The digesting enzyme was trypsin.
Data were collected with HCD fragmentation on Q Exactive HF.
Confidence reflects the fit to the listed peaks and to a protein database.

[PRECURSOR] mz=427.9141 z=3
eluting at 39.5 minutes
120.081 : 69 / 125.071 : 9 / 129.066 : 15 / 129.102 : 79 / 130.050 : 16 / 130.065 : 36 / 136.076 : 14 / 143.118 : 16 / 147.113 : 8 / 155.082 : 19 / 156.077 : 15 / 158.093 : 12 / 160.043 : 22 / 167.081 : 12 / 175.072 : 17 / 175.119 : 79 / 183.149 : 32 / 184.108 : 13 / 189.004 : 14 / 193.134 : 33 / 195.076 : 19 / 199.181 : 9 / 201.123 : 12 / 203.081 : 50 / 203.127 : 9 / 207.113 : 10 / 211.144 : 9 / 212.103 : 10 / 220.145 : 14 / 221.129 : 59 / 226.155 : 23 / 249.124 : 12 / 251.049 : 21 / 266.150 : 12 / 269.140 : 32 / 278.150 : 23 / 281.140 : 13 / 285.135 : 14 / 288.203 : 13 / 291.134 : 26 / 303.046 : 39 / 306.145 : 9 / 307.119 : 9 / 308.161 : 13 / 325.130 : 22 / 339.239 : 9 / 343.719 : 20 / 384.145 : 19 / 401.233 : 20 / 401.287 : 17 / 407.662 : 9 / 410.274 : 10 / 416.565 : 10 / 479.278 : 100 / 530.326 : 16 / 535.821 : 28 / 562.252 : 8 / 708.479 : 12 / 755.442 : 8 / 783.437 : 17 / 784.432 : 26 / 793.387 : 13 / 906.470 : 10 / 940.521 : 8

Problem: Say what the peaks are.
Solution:
y1 +R 175.119
y2 +L 288.203
y3 +L 401.287
y4 +E 530.326
y5 2+ +R 343.719
y6 2+ +D 401.233
y8 2+ +GV 479.278
y9 2+ +L 535.821
b2 +NP 212.103
y1-NH3 158.093
y6-NH3 784.432
y8-NH3 940.521
b2-NH3 195.076
b3-NH3 308.161
a2 184.108

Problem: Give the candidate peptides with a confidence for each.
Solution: NPLGVDRELLR 99%

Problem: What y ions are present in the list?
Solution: y1, y2, y3, y4, y5, y6, y8 and y9.

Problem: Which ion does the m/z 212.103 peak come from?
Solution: The peak at m/z 212.103 is b2: the first 2 residues (NP), charge 1+.